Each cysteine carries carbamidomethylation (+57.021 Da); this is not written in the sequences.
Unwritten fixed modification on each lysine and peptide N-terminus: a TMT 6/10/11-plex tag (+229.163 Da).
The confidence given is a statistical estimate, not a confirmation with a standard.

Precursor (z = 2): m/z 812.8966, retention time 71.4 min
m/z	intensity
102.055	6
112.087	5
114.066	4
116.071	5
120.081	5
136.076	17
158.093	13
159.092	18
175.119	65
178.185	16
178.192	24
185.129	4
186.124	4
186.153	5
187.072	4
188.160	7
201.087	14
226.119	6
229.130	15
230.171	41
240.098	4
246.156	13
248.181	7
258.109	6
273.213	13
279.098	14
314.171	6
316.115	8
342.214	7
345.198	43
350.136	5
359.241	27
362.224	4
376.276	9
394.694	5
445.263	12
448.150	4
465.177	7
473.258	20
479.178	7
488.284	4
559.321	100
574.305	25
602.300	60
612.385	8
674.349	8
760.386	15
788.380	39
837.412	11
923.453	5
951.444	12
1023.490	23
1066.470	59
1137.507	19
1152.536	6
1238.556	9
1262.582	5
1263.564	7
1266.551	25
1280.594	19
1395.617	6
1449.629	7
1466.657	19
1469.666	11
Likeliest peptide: DQEWYDAEIAR (prob. 99%)
Molecular formula: C69[13C]4H106N17[15N]O24
Bond coverage: 10 of 10
Protein match: Coiled-coil domain-containing protein 50 (CCDC50, Q8IVM0)
Location: 170-180
Species: Homo sapiens
Precursor neutral mass: 1623.779 Da
Residues the ladder does not order: none
Ion assignments:
102.055	6	immonium E
112.087	5	immonium R-NH3
114.066	4	none
116.071	5	none
120.081	5	none
136.076	17	immonium Y
158.093	13	y1-NH3
159.092	18	immonium W
175.119	65	y1
178.185	16	none
178.192	24	none
185.129	4	int IA
186.124	4	none
186.153	5	none
187.072	4	int DA
188.160	7	none
201.087	14	int AE
226.119	6	none
229.130	15	y2-NH3
230.171	41	cleaved tag
240.098	4	int QE-H2O
246.156	13	y2
248.181	7	none
258.109	6	int QE
273.213	13	none
279.098	14	int YD
314.171	6	int AEI
316.115	8	int DAE
342.214	7	y3-NH3
345.198	43	b1
350.136	5	int YDA
359.241	27	y3
362.224	4	none
376.276	9	none
394.694	5	none
445.263	12	a2
448.150	4	none
465.177	7	int WYD
473.258	20	b2
479.178	7	int YDAE
488.284	4	y4
559.321	100	y5
574.305	25	a3
602.300	60	b3
612.385	8	none
674.349	8	y6
760.386	15	a4
788.380	39	b4
837.412	11	y7
923.453	5	a5
951.444	12	b5
1023.490	23	y8
1066.470	59	b6
1137.507	19	b7
1152.536	6	y9
1238.556	9	a8
1262.582	5	y10-H2O
1263.564	7	y10-NH3
1266.551	25	b8
1280.594	19	y10
1395.617	6	none
1449.629	7	none
1466.657	19	none
1469.666	11	none

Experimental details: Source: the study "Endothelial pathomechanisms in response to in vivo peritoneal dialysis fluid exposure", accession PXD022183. The sample was prepared from Homo sapiens. Digestion protease: trypsin. MS2 spectra: HCD, acquired on Q Exactive.